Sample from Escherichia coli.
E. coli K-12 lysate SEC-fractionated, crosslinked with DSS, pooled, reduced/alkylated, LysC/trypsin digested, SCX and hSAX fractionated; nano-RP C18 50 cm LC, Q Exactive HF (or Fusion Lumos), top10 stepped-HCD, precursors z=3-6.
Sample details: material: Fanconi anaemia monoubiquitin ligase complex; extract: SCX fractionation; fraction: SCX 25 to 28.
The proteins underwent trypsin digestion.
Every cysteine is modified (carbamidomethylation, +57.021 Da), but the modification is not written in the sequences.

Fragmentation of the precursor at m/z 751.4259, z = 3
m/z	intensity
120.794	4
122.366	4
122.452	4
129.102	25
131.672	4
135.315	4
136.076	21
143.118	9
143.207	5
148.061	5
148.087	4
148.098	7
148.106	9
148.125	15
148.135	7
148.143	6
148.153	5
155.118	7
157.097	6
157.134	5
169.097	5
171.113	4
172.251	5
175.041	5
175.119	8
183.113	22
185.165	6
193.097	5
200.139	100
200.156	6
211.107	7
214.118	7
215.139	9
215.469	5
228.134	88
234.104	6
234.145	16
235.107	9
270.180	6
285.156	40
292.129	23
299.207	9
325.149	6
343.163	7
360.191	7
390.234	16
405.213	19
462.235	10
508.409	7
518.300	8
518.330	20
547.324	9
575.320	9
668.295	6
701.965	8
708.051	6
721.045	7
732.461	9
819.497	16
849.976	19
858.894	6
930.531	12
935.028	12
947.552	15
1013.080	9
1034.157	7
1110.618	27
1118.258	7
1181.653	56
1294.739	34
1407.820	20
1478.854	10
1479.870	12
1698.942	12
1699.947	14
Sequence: NLGVGIGYALIAYQSTLKGVSK [high]
Modified residues: none | Formula: C103H170N26O30 | Monoisotopic mass: 2251.2576 Da | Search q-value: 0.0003 | From protein: Adenylosuccinate lyase (purB, P0AB89) | Position in protein: 345-366 | Taxon: Escherichia coli | Precursor neutral mass: 2251.256 Da | Residues the ladder does not order: N1-L2, G5-I6, G7-Y8, T16-L17, G19-V20, S21-K22
Fragment annotation: y1-H2O 129.102, imm Y 136.076, LG-CO internal 143.118, GV internal 157.097, LG internal 171.113, a2 200.139, b2-NH3 211.107, GVG internal 214.118, TL internal 215.139, b2 228.134, y2 234.145, YA internal 235.107, LGV internal 270.180, b3 285.156, YQ internal 292.129, LKG internal 299.207, y4 390.234, IGYA internal 405.213, y5 518.330, y7 732.461, y8 819.497, y16++ 849.976, y9-NH3 930.531, y18++ 935.028, y9 947.552, y20++ 1013.080, y10 1110.618, y11 1181.653, y12 1294.739, y13 1407.820, y14 1478.854, y14 M+1 1479.870, y16 1698.942, y16 M+1 1699.947